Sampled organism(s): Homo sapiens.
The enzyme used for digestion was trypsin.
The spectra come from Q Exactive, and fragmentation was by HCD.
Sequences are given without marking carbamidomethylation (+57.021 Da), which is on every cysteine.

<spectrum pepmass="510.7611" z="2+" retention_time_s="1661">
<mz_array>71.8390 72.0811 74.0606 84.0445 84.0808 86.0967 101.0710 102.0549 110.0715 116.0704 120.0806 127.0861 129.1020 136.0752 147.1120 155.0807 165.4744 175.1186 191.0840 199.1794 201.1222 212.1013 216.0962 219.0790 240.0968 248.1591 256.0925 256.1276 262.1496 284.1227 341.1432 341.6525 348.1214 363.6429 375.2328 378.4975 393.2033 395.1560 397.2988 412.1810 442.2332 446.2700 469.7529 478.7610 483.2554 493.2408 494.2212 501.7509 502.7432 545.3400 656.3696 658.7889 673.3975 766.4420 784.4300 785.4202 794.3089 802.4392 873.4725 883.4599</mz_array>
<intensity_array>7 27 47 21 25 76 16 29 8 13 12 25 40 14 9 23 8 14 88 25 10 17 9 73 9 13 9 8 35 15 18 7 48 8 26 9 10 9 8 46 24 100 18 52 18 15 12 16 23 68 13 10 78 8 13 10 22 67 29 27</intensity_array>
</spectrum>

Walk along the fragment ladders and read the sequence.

Converting the precursor at m/z 510.7611 (2+) to neutral mass gives 1019.508 Da.

Beginning at water plus a proton (19.018), read the y ions from the C-terminus:
y1 175.1186: +156.1008 = R
y2 262.1496: +87.0310 = S
y3 375.2328: +113.0832 = L/I
y4 446.2700: +71.0372 = A
y5 545.3400: +99.0700 = V
y6 673.3975: +128.0575 = Q
y7 802.4392: +129.0417 = E
y8 873.4725: +71.0333 = A
MH+ - last y ion: 147.04 = M(+15.99)

Beginning at a proton (1.007), read the b ions from the N-terminus:
b2 219.0790: +218.0717 = a gap that may be A + M(+15.99), or M + S (this step gives no order)
b3 348.1214: +129.0424 = E

Match: M[Oxidation]AEQVALSR, calculated mass 1019.507 Da. The steps do not tell L from I, so the letters chosen there are not shown by the ladders.

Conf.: secure
Fragment matches: y4 (446.27), a2 (191.08), y6 (673.40), immonium L/I (86.10), b2 (219.08), y5 (545.34), y7 (802.44), p-64^2 (478.76), b3 (348.12), b4-64 (412.18), y2 (262.15), immonium E (102.05), y8 (873.47), immonium V (72.08), y3 (375.23), b2-64 (155.08), immonium E-18 (84.04), immonium Q (101.07), p-18^2 (501.75), b3-64 (284.12), y1 (175.12), y7-18 (784.43), y6-17 (656.37), internal LS (201.12), y7-17 (785.42)